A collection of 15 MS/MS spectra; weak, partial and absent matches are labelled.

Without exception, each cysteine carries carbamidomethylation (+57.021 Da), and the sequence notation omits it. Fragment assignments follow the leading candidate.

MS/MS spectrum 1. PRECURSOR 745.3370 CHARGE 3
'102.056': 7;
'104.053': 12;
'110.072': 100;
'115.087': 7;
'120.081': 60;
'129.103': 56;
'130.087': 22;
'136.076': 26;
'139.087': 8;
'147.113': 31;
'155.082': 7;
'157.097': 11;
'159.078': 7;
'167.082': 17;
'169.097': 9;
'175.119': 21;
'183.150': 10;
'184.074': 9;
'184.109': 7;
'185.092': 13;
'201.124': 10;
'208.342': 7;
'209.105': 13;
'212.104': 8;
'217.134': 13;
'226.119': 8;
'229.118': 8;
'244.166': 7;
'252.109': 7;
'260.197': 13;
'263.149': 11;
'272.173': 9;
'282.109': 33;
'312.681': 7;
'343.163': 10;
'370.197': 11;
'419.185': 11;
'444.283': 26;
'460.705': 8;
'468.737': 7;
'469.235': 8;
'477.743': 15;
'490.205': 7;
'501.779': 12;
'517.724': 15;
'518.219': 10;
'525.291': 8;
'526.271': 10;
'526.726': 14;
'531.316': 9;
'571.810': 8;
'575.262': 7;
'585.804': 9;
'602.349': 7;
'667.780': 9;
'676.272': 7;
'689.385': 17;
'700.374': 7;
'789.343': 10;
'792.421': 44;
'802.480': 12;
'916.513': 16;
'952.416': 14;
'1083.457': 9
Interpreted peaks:
147.113,y1
260.197,y2
444.283,y4
531.316,y5
602.349,y6
689.385,y7
916.513,y9
129.103,y1-H2O
130.087,y1-NH3
167.082,b2-H3PO4
282.109,b3-H3PO4
490.205,b5-H3PO4
676.272,b7-H3PO4
952.416,b9-H3PO4
1083.457,b10-H3PO4
667.780,b12-H3PO4 2+
157.097,internal SP-CO
159.078,internal SA
185.092,internal SP
201.124,internal LS
209.105,internal AH
229.118,internal DL
252.109,internal HN
343.163,internal SASP
104.053,M immonium
110.072,H immonium
136.076,Y immonium
Candidate: S[Phospho]PDAHADLYMHNLSASPSLK
Est. probability: 99%
Other candidates: n/a
Modified residues: phosphorylation on S1
Elemental formula: C93H145N26O34PS
Theoretical neutral mass: 2232.9875 Da
Matched intensity: 54%

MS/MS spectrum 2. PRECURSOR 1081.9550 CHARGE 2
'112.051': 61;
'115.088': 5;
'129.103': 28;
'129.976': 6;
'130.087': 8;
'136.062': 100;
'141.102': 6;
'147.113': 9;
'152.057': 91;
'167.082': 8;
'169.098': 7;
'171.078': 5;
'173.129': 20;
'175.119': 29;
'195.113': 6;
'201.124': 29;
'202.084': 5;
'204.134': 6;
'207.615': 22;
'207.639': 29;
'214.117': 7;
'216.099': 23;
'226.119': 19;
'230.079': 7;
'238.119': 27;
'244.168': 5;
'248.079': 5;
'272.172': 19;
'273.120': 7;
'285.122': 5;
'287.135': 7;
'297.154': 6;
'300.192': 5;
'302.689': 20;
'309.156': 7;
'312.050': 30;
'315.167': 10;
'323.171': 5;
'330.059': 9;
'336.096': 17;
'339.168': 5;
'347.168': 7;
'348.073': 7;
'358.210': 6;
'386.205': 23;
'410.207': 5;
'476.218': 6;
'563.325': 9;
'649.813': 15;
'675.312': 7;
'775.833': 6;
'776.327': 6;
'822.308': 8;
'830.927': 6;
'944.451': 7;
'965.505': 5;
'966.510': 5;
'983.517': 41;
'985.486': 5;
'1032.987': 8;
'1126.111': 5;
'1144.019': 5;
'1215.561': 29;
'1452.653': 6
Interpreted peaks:
175.119,y1
347.168,y3
476.218,y4
675.312,y6
201.124,b2
300.192,b3
273.120,y2-NH3
944.451,y9-H3PO4
1215.561,y12-H3PO4
775.833,y15-H3PO4 2+
173.129,a2
Candidate: SLVNTPGT[Phospho]PSSTVS[Phospho]AQEGDR
Est. probability: 35%
Other candidates: SLVNT[Phospho]PGTPSSTVS[Phospho]AQEGDR 20%; SLVNTPGT[Phospho]PSST[Phospho]VSAQEGDR 15%; SLVNT[Phospho]PGTPSST[Phospho]VSAQEGDR 10%; other 20%

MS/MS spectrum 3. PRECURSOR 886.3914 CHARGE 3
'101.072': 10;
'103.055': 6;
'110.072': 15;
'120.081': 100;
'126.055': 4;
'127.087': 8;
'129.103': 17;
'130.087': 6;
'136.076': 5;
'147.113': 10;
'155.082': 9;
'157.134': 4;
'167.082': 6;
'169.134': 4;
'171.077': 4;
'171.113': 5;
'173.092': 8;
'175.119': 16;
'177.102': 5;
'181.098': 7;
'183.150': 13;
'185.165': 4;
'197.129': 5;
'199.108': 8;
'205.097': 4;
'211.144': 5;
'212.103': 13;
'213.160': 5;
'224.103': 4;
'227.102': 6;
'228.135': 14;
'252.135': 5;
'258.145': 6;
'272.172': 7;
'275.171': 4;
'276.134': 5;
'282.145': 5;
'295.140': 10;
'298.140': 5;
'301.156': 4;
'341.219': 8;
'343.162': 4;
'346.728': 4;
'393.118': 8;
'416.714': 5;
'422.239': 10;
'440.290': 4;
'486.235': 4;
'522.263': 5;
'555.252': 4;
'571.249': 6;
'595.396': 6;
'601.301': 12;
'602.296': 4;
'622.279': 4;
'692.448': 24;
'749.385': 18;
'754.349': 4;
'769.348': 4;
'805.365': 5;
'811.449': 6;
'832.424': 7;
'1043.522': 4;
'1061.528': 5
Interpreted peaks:
147.113,y1
275.171,y2
422.239,y3
749.385,y6
571.249,y9 2+
173.092,b2
129.103,y1-H2O
130.087,y1-NH3
258.145,y2-NH3
832.424,y7-H3PO4
416.714,y7-H3PO4 2+
1043.522,y9-H3PO4
522.263,y9-H3PO4 2+
155.082,b2-H2O
343.162,b4-H2O
252.135,internal GPP
282.145,internal PPS
393.118,internal PNT[Phospho]
486.235,internal PPSGF
101.072,Q immonium
120.081,F immonium
Candidate: ATSTFGPPSGFDFGFPNT[Phospho]PTEFQK
Est. probability: 90%
Other candidates: n/a
Modified residues: phosphorylation on T18
Elemental formula: C120H166N27O40P
Theoretical neutral mass: 2656.1523 Da
Matched intensity: 46%

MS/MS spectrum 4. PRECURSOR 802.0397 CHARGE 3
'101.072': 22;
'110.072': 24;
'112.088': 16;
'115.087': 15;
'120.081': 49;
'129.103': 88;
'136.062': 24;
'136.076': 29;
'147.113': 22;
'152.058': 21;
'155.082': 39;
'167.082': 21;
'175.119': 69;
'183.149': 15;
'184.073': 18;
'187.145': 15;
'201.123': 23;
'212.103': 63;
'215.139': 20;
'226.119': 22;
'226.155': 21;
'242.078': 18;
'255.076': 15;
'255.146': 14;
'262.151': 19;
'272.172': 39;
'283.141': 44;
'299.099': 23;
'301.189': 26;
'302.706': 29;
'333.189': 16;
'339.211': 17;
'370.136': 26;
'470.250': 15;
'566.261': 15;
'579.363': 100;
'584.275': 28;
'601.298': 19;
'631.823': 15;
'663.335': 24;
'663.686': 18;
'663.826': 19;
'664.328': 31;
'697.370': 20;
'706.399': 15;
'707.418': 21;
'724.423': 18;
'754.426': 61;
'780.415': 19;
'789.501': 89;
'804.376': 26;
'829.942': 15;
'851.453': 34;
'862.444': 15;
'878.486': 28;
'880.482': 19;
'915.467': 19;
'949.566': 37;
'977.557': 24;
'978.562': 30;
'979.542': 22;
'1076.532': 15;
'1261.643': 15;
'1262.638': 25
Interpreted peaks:
175.119,y1
272.172,y2
579.363,y5
789.501,y7
255.146,y2-NH3
370.136,b5-H3PO4
584.275,b7-H3PO4
101.072,a2
112.088,R-NH3 immonium
Candidate: AGS[Phospho]GDTLLEDAM[Oxidation]DDKPLPPIPR
Est. probability: 65%
Other candidates: AGSGDT[Phospho]LLEDAM[Oxidation]DDKPLPPIPR 25%

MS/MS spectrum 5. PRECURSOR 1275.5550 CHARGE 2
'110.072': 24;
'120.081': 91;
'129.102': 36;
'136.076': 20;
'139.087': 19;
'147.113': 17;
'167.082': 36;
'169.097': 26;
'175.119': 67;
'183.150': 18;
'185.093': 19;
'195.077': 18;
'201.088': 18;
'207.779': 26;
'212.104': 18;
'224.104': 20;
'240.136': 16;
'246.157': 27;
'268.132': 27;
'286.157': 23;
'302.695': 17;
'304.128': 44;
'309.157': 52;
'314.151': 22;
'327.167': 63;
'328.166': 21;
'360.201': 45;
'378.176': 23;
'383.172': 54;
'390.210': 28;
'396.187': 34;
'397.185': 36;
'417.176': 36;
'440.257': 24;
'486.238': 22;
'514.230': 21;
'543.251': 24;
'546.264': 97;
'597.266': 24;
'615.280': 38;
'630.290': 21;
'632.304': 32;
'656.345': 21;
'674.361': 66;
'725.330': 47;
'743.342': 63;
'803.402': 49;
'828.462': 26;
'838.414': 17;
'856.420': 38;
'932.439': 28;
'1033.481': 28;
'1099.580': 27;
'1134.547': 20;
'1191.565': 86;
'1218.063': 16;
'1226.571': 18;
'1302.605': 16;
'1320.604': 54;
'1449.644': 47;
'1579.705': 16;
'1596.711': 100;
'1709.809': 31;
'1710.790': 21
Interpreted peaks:
175.119,y1
246.157,y2
360.201,y3
546.264,y5
674.361,y6
803.402,y7
932.439,y8
1033.481,y9
1134.547,y10
1191.565,y11
1320.604,y12
1449.644,y13
725.330,y13 2+
1596.711,y14
1709.809,y15
201.088,b2
656.345,y6-H2O
1302.605,y12-H2O
1579.705,y14-NH3
417.176,b4-H3PO4
514.230,b5-H3PO4
615.280,b6-H3PO4
743.342,b7-H3PO4
856.420,b8-H3PO4
1226.571,p-H3PO4 2+
309.157,internal PTQ-H2O
327.167,internal PTQ
120.081,F immonium
Candidate: [Acetyl]-ASFS[Phospho]PTQIFEEGTTEEKGENAR
Est. probability: 80%
Other candidates: [Acetyl]-ASFSPT[Phospho]QIFEEGTTEEKGENAR 15%

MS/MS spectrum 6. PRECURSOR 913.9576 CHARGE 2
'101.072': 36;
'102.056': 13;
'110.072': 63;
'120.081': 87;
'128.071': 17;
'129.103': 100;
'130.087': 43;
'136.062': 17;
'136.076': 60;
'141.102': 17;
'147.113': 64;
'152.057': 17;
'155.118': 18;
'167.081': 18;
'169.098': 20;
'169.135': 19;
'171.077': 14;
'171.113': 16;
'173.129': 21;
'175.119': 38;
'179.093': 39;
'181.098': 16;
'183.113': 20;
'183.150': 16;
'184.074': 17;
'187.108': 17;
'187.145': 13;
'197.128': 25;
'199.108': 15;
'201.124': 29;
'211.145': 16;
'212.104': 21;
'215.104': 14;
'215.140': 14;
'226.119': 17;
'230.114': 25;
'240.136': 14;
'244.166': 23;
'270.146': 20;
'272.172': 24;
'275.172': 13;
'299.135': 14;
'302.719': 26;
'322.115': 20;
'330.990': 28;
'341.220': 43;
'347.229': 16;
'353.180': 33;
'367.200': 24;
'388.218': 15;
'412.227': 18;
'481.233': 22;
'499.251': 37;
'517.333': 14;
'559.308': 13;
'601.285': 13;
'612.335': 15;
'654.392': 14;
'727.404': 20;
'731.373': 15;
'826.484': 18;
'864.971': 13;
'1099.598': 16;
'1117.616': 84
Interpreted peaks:
147.113,y1
347.229,y3
517.333,y5
654.392,y6
826.484,y8
1117.616,y11
559.308,y11 2+
129.103,y1-H2O
130.087,y1-NH3
1099.598,y11-H2O
183.113,b2-H3PO4
270.146,b3-H3PO4
499.251,b5-H3PO4
612.335,b6-H3PO4
864.971,p-H3PO4 2+
601.285,internal PGHTAH
101.072,Q immonium
110.072,H immonium
Candidate: S[Phospho]ISTQLPGHTAHGLSLK
Est. probability: 45%
Other candidates: SIS[Phospho]TQLPGHTAHGLSLK 25%; SIST[Phospho]QLPGHTAHGLSLK 25%

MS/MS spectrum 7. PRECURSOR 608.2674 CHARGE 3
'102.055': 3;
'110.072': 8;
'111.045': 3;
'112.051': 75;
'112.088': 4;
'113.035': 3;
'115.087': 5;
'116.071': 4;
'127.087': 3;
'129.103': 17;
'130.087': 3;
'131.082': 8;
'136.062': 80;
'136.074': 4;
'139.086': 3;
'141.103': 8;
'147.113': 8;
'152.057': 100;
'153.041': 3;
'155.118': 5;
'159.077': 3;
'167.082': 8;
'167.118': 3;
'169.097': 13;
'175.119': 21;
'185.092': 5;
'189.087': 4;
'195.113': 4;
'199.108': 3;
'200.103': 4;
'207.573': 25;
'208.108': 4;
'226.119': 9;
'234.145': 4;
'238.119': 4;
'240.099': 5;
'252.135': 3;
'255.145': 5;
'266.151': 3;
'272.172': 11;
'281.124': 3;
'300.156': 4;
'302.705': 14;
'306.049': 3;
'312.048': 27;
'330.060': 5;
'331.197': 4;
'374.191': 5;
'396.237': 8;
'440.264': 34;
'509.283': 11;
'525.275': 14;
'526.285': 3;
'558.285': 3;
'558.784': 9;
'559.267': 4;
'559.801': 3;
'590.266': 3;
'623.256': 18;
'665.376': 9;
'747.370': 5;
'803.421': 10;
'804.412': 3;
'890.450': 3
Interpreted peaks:
175.119,y1
272.172,y2
440.264,y4
665.376,y6
623.256,b5
255.145,y2-NH3
396.237,b4-H3PO4
525.275,b5-H3PO4
102.055,E immonium
112.088,R-NH3 immonium
Candidate: GRS[Phospho]IEPPSSS[Phospho]PQPAPR
Est. probability: 75%
Other candidates: GRS[Phospho]IEPPSS[Phospho]SPQPAPR 10%; other 15%

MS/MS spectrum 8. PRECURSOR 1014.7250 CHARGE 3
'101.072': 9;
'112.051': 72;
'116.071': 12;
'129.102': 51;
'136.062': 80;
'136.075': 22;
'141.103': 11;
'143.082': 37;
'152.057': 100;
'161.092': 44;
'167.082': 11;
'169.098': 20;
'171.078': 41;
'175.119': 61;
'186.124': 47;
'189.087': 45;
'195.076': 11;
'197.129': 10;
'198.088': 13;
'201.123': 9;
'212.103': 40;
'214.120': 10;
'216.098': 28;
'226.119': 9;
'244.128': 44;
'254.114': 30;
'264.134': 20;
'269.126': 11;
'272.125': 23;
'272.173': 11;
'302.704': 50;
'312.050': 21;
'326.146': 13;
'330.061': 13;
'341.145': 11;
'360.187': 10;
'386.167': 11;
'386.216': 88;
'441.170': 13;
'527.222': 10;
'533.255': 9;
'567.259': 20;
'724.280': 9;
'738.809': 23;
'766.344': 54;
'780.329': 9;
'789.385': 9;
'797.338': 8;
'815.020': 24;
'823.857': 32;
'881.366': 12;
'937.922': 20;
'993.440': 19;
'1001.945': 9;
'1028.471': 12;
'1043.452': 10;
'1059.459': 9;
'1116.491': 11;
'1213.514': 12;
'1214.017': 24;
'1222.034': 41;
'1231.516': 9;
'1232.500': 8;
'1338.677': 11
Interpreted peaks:
175.119,y1
360.187,y6 2+
724.280,y12 2+
189.087,b2
567.259,y10-H3PO4 2+
171.078,b2-H2O
272.125,b3-H2O
386.167,b4-H2O
161.092,a2
101.072,Q immonium
Candidate: TSTNPNNDQLDDLS[Phospho]TDS[Phospho]SEEMGAERR
Est. probability: 15%
Other candidates: TSTNPNNDQLDDLS[Phospho]TDSS[Phospho]EEMGAERR 15%; TST[Phospho]NPNNDQLDDLSTDS[Phospho]SEEMGAERR 5%; TST[Phospho]NPNNDQLDDLSTDSS[Phospho]EEMGAERR 5%; other 60%

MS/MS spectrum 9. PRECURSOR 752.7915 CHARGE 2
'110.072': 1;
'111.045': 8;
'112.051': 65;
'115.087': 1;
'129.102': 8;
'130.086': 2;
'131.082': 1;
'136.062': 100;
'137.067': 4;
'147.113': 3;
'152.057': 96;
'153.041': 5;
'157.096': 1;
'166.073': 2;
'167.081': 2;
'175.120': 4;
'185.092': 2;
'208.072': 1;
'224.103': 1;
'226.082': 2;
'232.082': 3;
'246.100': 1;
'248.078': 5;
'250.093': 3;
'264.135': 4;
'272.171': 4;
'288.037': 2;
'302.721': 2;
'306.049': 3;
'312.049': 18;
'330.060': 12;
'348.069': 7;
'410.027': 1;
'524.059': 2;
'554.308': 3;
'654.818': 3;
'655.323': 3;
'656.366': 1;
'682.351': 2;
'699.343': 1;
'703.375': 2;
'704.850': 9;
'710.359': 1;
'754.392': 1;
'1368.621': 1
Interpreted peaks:
147.113,y1
656.366,y7
129.102,y1-H2O
130.086,y1-NH3
Candidate: ST[Phospho]PNSDS[Phospho]PAAQAAK
Est. probability: 30%
Other candidates: S[Phospho]TPNSDS[Phospho]PAAQAAK 20%; other 50%

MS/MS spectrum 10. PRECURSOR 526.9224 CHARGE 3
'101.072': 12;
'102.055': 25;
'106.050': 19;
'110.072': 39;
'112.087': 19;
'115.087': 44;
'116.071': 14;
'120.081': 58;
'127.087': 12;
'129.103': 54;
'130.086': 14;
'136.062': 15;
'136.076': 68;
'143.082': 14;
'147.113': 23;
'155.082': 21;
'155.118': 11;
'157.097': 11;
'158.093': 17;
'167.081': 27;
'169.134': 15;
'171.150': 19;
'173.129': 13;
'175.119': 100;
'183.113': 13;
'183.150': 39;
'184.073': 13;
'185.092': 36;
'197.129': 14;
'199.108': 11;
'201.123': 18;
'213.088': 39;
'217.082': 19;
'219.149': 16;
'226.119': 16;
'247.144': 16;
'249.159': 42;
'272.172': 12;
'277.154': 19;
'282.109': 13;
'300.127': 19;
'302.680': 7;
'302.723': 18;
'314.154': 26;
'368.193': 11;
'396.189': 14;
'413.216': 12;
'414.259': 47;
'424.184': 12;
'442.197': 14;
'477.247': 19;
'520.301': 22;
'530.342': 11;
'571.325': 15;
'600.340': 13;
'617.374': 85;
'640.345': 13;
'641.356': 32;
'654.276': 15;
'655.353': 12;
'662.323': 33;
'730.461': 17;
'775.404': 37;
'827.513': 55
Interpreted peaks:
175.119,y1
530.342,y4
617.374,y5
730.461,y6
827.513,y7
414.259,y7 2+
520.301,y9 2+
143.082,b2
158.093,y1-NH3
226.119,b3-H3PO4
442.197,b5-H3PO4
654.276,b7-H3PO4
115.087,a2
112.087,R-NH3 immonium
Candidate: AAT[Phospho]TDPDPISNIKR
Est. probability: 60%
Other candidates: AATT[Phospho]DPDPISNIKR 40%

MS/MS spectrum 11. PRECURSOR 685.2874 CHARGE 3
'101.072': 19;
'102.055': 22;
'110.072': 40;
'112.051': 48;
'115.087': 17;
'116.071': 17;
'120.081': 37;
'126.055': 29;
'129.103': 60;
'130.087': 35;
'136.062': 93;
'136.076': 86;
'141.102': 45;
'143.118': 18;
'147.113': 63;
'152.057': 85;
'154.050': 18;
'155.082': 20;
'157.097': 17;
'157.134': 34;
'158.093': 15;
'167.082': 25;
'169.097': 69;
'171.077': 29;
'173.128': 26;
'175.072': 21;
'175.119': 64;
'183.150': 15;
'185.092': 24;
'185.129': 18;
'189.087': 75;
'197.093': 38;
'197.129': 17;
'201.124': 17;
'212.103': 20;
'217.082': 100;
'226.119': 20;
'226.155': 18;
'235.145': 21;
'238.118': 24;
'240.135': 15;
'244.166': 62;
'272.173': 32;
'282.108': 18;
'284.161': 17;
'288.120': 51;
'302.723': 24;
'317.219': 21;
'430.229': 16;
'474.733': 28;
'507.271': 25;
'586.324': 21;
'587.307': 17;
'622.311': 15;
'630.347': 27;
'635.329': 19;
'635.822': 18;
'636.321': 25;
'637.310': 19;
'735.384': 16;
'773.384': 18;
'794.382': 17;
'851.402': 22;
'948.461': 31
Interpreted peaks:
175.119,y1
507.271,y4
636.321,y5
794.382,y7
851.402,y8
948.461,y9
474.733,y9 2+
158.093,y1-NH3
197.093,b2-H3PO4
101.072,Q immonium
102.055,E immonium
110.072,H immonium
120.081,F immonium
Candidate: [Acetyl]-T[Phospho]AVS[Phospho]LHASHPGSAEFGQR
Est. probability: 45%
Other candidates: [Acetyl]-TAVS[Phospho]LHAS[Phospho]HPGSAEFGQR 25%; [Acetyl]-T[Phospho]AVSLHAS[Phospho]HPGSAEFGQR 20%

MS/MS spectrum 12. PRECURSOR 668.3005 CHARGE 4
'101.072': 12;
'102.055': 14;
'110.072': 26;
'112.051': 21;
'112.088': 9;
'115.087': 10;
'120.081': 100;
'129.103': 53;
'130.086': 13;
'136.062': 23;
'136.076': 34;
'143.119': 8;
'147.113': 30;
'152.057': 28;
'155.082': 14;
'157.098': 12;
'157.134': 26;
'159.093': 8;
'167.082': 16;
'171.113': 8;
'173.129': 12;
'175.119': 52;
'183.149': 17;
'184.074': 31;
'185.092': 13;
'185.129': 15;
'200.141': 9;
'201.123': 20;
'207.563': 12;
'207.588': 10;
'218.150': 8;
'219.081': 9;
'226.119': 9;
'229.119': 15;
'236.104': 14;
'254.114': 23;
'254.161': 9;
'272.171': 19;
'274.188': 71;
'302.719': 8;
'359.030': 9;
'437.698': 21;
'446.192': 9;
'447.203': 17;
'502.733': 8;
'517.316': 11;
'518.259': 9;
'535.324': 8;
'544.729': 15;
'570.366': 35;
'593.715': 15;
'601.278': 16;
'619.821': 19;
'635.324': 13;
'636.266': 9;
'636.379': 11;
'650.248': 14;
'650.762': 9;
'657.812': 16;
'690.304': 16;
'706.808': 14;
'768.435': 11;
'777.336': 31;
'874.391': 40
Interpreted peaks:
175.119,y1
274.188,y2
518.259,y4
690.304,y6
777.336,y7
874.391,y8
437.698,y8 2+
593.715,b12 2+
706.808,b14 2+
544.729,b12-H3PO4 2+
601.278,b13-H3PO4 2+
657.812,b14-H3PO4 2+
101.072,a2
102.055,E immonium
110.072,H immonium
112.088,R-NH3 immonium
Candidate: AGS[Phospho]PGSHSSSHNLLPSSLPSGDEDVR
Est. probability: 40%
Other candidates: AGSPGSHS[Phospho]SSHNLLPSSLPSGDEDVR 15%; AGSPGSHSS[Phospho]SHNLLPSSLPSGDEDVR 10%; AGSPGS[Phospho]HSSSHNLLPSSLPSGDEDVR 10%; other 25%

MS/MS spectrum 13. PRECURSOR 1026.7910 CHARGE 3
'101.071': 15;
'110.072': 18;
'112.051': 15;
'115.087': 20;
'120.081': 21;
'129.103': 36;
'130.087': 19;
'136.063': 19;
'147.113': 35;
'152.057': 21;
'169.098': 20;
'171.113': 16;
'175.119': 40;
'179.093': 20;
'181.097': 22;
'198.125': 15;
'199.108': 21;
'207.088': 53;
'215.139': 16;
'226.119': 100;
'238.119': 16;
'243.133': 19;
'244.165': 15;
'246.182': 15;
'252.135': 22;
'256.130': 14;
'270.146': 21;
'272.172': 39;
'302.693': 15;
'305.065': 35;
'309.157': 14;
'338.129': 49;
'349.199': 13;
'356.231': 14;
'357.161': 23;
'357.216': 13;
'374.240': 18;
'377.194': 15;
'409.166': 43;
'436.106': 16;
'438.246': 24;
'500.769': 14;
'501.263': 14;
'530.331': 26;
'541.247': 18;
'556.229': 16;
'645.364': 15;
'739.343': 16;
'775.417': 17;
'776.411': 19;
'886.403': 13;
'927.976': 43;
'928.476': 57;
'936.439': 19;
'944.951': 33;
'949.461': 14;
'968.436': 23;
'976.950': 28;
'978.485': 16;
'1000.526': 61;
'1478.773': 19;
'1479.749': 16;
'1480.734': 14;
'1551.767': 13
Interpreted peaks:
147.113,y1
246.182,y2
374.240,y3
530.331,y5
775.417,y7
1000.526,y9
500.769,y9 2+
243.133,b2
129.103,y1-H2O
130.087,y1-NH3
356.231,y3-H2O
357.216,y3-NH3
215.139,a2
101.071,Q immonium
Candidate: LEDDGPTSAPTPATMGT[Phospho]PQMPQMNGVQVK
Est. probability: 55%
Other candidates: LEDDGPTSAPT[Phospho]PATMGTPQMPQMNGVQVK 15%; LEDDGPTS[Phospho]APTPATMGTPQMPQMNGVQVK 5%; LEDDGPTSAPTPAT[Phospho]MGTPQMPQMNGVQVK 5%; other 20%

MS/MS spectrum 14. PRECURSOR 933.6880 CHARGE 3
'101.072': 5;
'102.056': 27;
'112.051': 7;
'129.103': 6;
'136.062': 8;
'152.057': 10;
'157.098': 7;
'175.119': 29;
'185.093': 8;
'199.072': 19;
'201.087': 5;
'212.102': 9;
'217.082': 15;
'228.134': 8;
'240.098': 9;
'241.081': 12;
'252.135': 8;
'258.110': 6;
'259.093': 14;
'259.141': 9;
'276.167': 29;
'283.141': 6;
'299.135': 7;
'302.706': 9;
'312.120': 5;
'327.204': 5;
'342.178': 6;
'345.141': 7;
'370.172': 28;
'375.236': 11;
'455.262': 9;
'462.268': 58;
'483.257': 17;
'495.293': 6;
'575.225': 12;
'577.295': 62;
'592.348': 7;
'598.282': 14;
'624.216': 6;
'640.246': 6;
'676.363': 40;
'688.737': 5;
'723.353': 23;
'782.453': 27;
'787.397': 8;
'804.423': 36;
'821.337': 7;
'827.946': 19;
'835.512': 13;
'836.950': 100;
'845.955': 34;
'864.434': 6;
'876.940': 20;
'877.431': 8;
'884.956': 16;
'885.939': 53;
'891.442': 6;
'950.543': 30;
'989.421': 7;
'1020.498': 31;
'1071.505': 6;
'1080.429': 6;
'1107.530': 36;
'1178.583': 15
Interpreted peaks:
175.119,y1
276.167,y2
375.236,y3
462.268,y4
577.295,y5
676.363,y6
804.423,y7
1020.498,y9
1107.530,y10
185.093,b2
299.135,b3
370.172,b4
483.257,b5
598.282,b6
259.141,y2-NH3
787.397,y7-NH3
157.098,a2
342.178,a4
455.262,a5
199.072,internal SE-H2O
201.087,internal EA
212.102,internal PN
217.082,internal SE
228.134,internal QV
240.098,internal EQ-H2O
241.081,internal EE-H2O
258.110,internal EQ
259.093,internal EE
283.141,internal PNA
345.141,internal SEQ
101.072,Q immonium
102.056,E immonium
Candidate: SPNALDGSDDS[Phospho]GS[Phospho]EEASSEQVDSVTR
Est. probability: 40%
Other candidates: SPNALDGS[Phospho]DDSGS[Phospho]EEASSEQVDSVTR 30%; SPNALDGS[Phospho]DDS[Phospho]GSEEASSEQVDSVTR 30%

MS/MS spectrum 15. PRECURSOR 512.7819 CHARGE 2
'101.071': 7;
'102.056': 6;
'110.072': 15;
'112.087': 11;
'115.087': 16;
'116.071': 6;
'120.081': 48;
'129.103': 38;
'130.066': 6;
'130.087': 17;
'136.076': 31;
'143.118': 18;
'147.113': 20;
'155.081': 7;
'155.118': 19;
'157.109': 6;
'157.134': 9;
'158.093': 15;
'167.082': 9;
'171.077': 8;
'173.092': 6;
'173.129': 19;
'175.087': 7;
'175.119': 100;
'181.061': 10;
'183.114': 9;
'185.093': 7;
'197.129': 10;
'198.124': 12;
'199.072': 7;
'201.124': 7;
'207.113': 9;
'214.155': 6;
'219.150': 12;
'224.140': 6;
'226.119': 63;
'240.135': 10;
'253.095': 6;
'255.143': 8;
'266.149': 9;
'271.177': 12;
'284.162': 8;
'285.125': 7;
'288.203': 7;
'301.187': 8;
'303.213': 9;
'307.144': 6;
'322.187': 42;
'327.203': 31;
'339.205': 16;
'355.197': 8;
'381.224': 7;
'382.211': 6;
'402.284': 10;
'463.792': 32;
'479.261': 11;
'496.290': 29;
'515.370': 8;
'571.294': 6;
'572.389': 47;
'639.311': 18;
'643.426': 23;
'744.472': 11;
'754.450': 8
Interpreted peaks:
175.119,y1
303.213,y2
402.284,y3
515.370,y4
572.389,y5
643.426,y6
744.472,y7
157.109,y1-H2O
158.093,y1-NH3
183.114,b2-H3PO4
284.162,b3-H3PO4
355.197,b4-H3PO4
253.095,a2
463.792,p-H3PO4 2+
112.087,R-NH3 immonium
Candidate: S[Phospho]LTAGLVKR
Est. probability: 90%
Other candidates: SLT[Phospho]AGLVKR 5%
Modified residues: phosphorylation on S1
Elemental formula: C41H78N13O15P
Theoretical neutral mass: 1023.5478 Da
Matched intensity: 30%

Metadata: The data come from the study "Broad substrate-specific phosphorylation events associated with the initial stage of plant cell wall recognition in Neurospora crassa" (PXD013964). The analysed material came from Neurospora crassa. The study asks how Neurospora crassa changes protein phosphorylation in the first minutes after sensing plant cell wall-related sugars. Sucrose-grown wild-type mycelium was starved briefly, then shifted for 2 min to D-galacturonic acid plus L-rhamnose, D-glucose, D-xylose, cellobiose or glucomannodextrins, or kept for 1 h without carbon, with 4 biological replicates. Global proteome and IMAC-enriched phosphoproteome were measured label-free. Enzyme used for proteolysis: trypsin. The experiment used Q Exactive as its mass spectrometer.